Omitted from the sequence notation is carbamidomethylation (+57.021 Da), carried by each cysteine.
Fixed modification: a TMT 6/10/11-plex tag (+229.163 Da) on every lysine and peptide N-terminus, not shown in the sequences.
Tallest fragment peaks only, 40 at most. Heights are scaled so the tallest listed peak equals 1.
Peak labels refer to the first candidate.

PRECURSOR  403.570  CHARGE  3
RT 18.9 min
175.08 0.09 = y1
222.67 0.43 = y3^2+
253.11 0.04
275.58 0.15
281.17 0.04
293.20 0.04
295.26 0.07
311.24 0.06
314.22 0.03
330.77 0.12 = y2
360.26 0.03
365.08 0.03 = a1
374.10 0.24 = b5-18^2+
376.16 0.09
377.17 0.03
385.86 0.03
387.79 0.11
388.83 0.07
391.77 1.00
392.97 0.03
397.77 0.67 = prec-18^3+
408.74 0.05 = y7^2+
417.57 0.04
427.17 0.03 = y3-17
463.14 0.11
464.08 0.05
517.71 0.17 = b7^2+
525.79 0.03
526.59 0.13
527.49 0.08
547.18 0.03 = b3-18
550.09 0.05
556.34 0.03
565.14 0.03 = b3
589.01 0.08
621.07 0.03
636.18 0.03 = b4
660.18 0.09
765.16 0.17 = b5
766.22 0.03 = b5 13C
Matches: {"YATAEIRR": 0.99}
Modified residues: only the fixed ones
Monoisotopic mass: 1207.6876 Da
Intensity explained: 45%
Cleavages seen: 6 of 7
Stretches of unproven order: A2-T3

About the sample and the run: The biological material was derived from Mus musculus. Peptides were generated by digestion with trypsin. Note that fragmentation was by CID. Fragment m/z values are accurate only to about 0.5.